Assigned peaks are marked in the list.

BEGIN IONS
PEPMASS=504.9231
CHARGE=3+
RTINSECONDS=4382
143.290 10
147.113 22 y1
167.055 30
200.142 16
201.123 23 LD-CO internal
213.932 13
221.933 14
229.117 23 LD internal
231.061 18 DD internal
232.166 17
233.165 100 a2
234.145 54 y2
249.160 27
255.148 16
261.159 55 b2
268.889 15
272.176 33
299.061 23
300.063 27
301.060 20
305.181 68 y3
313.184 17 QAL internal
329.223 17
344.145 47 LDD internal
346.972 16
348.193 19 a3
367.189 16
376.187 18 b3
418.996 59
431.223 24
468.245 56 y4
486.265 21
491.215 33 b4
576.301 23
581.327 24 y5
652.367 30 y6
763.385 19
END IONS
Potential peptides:
- FLDDLEQALYASK (99%)
Modifications: none; Molecular formula: C69H105N15O23; Precursor mass error: -2.2 ppm; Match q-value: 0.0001; Protein: 6-phosphogluconate dehydrogenase, decarboxylating (MMYC01_202866, A0A175W9A6); Position in protein: 348-360; Organism: Madurella mycetomatis; Precursor neutral mass: 1511.747 Da

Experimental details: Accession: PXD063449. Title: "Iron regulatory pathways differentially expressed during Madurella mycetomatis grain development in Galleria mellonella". The sample under study is from Madurella mycetomatis. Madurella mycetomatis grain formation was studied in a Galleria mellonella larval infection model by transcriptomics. Conditions of this sample: strain: MM55; material: mycelia; treatment: iron limitation; time: 7 days; medium: iron-deplete yeast nitrogen base with glucose and glutamine, pH 6.5; extract: SDS lysate, FASP tryptic digest. Digestion of the proteins employed trypsin. Acquisition details: instrument Q Exactive, fragmentation HCD.